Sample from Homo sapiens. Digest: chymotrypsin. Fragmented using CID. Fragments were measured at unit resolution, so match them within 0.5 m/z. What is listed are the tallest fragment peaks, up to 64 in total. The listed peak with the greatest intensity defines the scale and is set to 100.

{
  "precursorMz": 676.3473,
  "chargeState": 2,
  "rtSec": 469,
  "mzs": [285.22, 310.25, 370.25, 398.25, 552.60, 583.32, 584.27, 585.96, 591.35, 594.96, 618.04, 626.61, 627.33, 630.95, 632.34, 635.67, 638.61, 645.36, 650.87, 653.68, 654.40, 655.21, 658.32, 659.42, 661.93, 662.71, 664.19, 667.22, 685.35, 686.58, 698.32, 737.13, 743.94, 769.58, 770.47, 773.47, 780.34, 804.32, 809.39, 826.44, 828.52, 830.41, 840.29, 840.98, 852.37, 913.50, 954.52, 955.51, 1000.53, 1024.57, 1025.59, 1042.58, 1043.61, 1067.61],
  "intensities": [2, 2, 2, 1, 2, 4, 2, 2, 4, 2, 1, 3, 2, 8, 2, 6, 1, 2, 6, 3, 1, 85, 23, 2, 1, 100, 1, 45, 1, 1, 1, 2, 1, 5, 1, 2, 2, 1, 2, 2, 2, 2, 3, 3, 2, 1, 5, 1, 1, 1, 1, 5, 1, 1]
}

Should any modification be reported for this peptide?
The answer is no.

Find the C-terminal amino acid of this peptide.
Tyrosine, Y.

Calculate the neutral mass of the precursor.
Applying (m/z − 1.00728) × 2 yields 1350.680 Da.

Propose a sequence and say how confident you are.
VANIKQDGSEKY, probability 0.99

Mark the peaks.
285.22 b3; 583.32 y5; 584.27 y5 iso1; 585.96 b11 2+; 591.35 y10 2+; 667.22 parent-H2O 2+; 769.58 b7; 770.47 b7 iso1; 954.52 y8; 955.51 y8 iso1; 1042.58 b10; 1043.61 b10 iso1

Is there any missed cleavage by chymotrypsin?
Count: 0.